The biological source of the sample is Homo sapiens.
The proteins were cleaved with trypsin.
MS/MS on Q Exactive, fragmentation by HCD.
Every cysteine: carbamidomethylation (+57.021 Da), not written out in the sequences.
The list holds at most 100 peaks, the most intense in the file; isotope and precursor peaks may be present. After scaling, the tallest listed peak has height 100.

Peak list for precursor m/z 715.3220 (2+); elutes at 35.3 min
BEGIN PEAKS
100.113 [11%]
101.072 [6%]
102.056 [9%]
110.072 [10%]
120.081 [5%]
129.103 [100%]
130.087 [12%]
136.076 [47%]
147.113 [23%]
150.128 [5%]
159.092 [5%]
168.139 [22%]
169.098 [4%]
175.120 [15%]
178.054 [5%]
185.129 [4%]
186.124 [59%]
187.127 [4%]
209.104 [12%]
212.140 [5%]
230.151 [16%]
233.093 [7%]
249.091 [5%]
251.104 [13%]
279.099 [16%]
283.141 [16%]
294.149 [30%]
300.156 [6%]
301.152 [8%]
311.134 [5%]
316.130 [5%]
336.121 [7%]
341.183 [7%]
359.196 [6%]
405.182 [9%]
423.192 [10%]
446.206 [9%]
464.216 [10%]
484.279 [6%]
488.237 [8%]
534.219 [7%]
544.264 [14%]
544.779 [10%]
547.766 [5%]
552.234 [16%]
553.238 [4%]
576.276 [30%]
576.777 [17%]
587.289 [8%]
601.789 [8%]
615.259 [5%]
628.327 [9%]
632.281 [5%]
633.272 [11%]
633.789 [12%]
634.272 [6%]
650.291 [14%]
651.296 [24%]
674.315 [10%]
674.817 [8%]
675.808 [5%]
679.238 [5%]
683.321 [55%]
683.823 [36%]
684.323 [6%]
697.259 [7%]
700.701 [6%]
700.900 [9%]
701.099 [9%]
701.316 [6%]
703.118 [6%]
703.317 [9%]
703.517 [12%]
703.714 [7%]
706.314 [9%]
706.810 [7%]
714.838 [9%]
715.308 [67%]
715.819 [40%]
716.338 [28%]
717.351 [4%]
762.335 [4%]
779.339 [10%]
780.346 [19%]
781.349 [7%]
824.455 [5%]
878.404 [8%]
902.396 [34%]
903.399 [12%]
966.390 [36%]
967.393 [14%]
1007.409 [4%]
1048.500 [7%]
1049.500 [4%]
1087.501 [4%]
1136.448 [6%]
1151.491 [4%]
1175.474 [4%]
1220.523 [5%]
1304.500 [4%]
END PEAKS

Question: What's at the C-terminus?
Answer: Lysine [K].

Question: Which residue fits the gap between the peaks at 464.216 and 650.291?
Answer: The gap equals 186.075 and corresponds to tryptophan (W), which has a residue mass of 186.079.

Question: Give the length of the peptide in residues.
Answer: It contains 11 residues.

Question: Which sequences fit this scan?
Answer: YDGKWEVEEM[Oxidation]K 0.99

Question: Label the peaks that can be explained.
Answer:
* 147.113 = y1 +K
* 294.149 = y2 +M[Oxidation]
* 423.192 = y3 +E
* 552.234 = y4 +E
* 780.346 = y6 +EV
* 547.766 = y8^2 +KW
* 576.276 = y9^2 +G
* 633.789 = y10^2 +D
* 279.099 = b2 +YD
* 336.121 = b3 +G
* 464.216 = b4 +K
* 650.291 = b5 +W
* 779.339 = b6 +E
* 878.404 = b7 +V
* 129.103 = y1-18
* 130.087 = y1-17
* 230.151 = y2-64
* 359.196 = y3-64
* 405.182 = y3-18
* 488.237 = y4-64
* 762.335 = y6-18
* 601.789 = y10-64^2
* 446.206 = b4-18
* 632.281 = b5-18
* 633.272 = b5-17
* 251.104 = a2
* 683.321 = precursor-64^2
* 706.314 = precursor-18^2
* 301.152 = int. DGK
* 102.056 = Imm-E
* 136.076 = Imm-Y
* 159.092 = Imm-W
* 553.238 = y4 iso1
* 576.777 = y9^2 iso1
* 634.272 = b5-17 iso1
* 683.823 = precursor-64^2 iso1
* 684.323 = precursor-64^2 iso2
* 706.810 = precursor-18^2 iso1
* 781.349 = y6 iso1

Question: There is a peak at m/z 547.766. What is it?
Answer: m/z 547.766 represents y8^2, namely the last 8 residues (KWEVEEMK), charge 2+.

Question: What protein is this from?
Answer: Calnexin (CANX, P27824), residues 100 to 110.

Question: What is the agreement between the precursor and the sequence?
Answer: theoretical_mz=715.3188; error=+4.4 ppm.